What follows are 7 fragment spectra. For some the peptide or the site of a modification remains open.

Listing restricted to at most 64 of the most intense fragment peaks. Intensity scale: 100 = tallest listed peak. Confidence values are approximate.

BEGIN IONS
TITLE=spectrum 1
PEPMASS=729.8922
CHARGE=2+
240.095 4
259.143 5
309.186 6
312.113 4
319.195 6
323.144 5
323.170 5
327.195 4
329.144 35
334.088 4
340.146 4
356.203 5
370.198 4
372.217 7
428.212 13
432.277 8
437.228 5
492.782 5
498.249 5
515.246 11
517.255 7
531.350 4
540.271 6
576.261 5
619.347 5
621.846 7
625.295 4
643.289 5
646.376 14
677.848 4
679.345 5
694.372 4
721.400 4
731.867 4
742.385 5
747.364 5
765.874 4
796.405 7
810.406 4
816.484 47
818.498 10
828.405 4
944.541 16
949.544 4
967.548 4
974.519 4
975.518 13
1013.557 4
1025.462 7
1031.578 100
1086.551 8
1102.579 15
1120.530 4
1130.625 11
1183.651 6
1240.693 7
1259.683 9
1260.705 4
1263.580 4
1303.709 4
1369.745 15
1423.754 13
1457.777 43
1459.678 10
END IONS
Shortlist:
1. AQQ(+0.98)VSQGLDVLTAK 0.70
2. AQ(+0.98)QVSQGLDVLTAK 0.25
The site of the modification is ambiguous.
Protein match: Vinculin (VCL, P18206); Protein's organism: Homo sapiens
Explained peaks under the best match: 319.195: y3; 329.144: b3; 428.212: b4; 432.277: y4; 515.246: b5; 531.350: y5; 625.295: b6-H2O; 646.376: y6; 694.372: y13++; 816.484: y8; 944.541: y9; 1013.557: y10-H2O; 1031.578: y10; 1130.625: y11; 1259.683: y12; 1369.745: y13-H2O

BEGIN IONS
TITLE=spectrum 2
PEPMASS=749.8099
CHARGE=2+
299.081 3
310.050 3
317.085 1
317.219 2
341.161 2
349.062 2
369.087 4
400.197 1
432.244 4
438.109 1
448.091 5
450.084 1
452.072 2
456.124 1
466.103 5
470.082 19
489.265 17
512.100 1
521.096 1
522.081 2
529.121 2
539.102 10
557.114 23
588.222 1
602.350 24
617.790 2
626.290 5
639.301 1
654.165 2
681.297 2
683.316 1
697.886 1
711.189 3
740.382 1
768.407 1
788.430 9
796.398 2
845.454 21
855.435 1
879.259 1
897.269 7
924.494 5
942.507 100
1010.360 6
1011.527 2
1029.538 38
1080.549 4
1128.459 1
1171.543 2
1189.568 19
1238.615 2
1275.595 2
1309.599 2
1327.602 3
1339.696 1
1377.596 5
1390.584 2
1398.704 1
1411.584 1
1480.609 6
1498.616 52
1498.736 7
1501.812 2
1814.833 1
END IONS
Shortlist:
1. C(+119.00)SC(+57.02)SPGWIGDGIK 0.85
2. something unlisted 0.15
Formula: C61H95N17O21S3; Protein match: Fibrillin-1 (FBN1, P35555); Protein's organism: Homo sapiens; Order not shown by the fragments: C1-S2, G11-K13
Explained peaks: 310.050: b2; 317.219: y3; 341.161: int. PGW; 432.244: y4; 452.072: b3-H2O; 470.082: b3; 489.265: y5; 529.121: a4; 539.102: b4-H2O; 557.114: b4; 602.350: y6; 626.290: int. PGWIGD; 654.165: b5; 711.189: b6; 788.430: y7; 845.454: y8; 879.259: b7-H2O; 897.269: b7; 924.494: y9-H2O; 942.507: y9; 1010.360: b8; 1011.527: y10-H2O; 1029.538: y10; 1171.543: y11-H2O; 1189.568: y11; 1498.616: p

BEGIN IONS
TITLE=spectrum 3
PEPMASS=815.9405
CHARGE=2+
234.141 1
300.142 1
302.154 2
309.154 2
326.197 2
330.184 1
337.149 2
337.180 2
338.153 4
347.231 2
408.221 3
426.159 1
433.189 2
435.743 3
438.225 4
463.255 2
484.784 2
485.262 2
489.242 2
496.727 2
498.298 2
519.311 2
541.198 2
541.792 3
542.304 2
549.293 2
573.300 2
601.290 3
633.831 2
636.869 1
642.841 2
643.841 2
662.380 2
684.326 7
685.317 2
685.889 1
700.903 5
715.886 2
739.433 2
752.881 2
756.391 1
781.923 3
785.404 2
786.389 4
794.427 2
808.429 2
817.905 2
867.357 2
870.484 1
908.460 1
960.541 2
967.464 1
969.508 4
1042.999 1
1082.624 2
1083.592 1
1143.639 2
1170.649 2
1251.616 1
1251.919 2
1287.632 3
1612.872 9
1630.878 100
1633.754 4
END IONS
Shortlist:
1. TEQAGR(+28.03)NALLSDISK 0.40
2. something unlisted 0.60
Explained peaks: 234.141: y2; 347.231: y3; 485.262: b9++; 541.792: b10++; 549.293: y5; 633.831: b12-H2O++; 636.869: y12++; 642.841: b12++; 662.380: y6; 700.903: y13++; 785.404: b7; 960.541: y9; 969.508: b9; 1630.878: p

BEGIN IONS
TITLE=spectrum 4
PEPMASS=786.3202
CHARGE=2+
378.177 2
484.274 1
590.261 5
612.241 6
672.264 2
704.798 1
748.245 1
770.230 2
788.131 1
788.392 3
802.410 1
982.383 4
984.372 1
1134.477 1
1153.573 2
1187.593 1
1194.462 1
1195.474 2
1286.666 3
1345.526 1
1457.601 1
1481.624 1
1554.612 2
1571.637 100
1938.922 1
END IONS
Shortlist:
1. DIDEC(+57.02)DIVPDAC(+57.02)K, carrying a sodium ion in place of a proton (+21.982 Da) at an undetermined site 0.40
2. something unlisted 0.60
Explained peaks: 378.177: y3; 590.261: y5; 672.264: y11++; 770.230: b6; 802.410: y7; 982.383: b8; 1194.462: b10; 1195.474: b10 13C; 1571.637: p

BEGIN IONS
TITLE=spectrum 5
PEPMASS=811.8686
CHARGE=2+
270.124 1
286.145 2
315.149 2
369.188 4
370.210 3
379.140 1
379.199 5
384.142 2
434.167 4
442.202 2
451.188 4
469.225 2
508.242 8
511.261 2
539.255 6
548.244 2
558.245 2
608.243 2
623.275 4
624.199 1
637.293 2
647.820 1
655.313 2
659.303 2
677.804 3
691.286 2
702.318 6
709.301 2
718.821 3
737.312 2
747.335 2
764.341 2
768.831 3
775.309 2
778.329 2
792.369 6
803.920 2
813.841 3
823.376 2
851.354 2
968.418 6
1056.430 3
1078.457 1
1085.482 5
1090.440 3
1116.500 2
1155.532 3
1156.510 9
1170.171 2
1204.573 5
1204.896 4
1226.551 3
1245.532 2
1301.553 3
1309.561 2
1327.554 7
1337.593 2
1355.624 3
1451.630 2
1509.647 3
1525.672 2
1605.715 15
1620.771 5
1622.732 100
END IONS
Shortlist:
1. PGNQAAYEHFETMK 0.99
Formula: C71H103N19O23S; Protein match: Vinculin (VCL, P18206); Protein's organism: Homo sapiens; Order not shown by the fragments: G2-N3, T12-K14
Explained peaks: 379.199: y3; 451.188: b5-NH3; 508.242: y4; 511.261: a6; 539.255: b6; 558.245: b10++; 637.293: y5-H2O; 655.313: y5; 677.804: y11++; 702.318: b7; 792.369: y6; 968.418: b9; 1226.551: y10; 1327.554: b12-H2O; 1337.593: y11-NH3; 1451.630: y12-NH3; 1525.672: y13; 1622.732: p

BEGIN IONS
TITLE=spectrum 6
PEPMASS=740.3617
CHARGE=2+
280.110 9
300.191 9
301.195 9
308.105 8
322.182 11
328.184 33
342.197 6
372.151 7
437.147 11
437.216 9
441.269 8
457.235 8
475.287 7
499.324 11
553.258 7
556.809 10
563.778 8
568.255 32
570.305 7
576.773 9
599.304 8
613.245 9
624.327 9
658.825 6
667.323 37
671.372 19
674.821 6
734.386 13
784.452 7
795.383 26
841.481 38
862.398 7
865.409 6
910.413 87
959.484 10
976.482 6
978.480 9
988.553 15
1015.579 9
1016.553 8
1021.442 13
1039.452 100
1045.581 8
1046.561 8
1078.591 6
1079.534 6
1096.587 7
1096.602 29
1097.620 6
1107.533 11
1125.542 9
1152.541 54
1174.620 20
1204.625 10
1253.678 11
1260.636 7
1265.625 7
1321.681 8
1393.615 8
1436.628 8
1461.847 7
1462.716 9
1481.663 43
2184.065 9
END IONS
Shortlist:
1. VDIIEN(+0.98)QVMDFR 0.98
Formula: C64H102N16O22S; Protein match: Glutathione S-transferase Mu 3 (GSTM3, P21266); Protein's organism: Homo sapiens; Order not shown by the fragments: V1-D2, F11-R12
Explained peaks: 300.191: a3; 322.182: y2; 328.184: b3; 437.216: y3; 441.269: b4; 568.255: y4; 570.305: b5; 576.773: y9++; 667.323: y5; 795.383: y6; 910.413: y7; 1021.442: y8-H2O; 1039.452: y8; 1152.541: y9; 1265.625: y10

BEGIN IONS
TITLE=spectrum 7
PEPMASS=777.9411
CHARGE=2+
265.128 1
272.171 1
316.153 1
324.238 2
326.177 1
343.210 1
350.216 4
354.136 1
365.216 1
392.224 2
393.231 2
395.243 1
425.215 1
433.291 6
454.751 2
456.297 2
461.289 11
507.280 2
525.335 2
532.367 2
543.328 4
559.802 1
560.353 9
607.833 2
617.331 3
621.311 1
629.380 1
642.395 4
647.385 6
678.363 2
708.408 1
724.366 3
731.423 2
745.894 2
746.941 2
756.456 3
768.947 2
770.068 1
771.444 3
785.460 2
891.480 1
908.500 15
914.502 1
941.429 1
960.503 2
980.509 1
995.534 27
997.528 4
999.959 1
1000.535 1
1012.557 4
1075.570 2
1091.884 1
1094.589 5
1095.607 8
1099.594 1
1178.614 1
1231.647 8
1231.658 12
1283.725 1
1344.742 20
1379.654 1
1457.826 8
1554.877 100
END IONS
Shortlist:
1. PILHVSHEVSIAPR 0.99
Formula: C70H115N21O19; Protein match: Integrin alpha-7 (ITGA7, Q13683); Protein's organism: Homo sapiens; Order not shown by the fragments: P13-R14
Explained peaks: 272.171: y2; 316.153: int. EVS; 326.177: y3-NH3; 343.210: y3; 433.291: a4; 454.751: y8++; 456.297: y4; 461.289: b4; 532.367: a5; 543.328: y5; 560.353: b5; 629.380: b6-H2O; 642.395: y6; 647.385: b6; 768.947: p-H2O++; 771.444: y7; 891.480: y8-NH3; 908.500: y8; 995.534: y9; 1012.557: b9; 1094.589: y10; 1099.594: b10; 1231.658: y11; 1283.725: b12; 1344.742: y12; 1457.826: y13; 1554.877: p

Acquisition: The sample was sourced from Homo sapiens. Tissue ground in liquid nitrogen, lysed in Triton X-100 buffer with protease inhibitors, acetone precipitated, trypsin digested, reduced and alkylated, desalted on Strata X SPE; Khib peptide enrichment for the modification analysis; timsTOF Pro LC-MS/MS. Proteins were cut into peptides with trypsin. Instrument: timsTOF Pro. Fragments with a clear isotope pattern were recalculated as singly charged ions.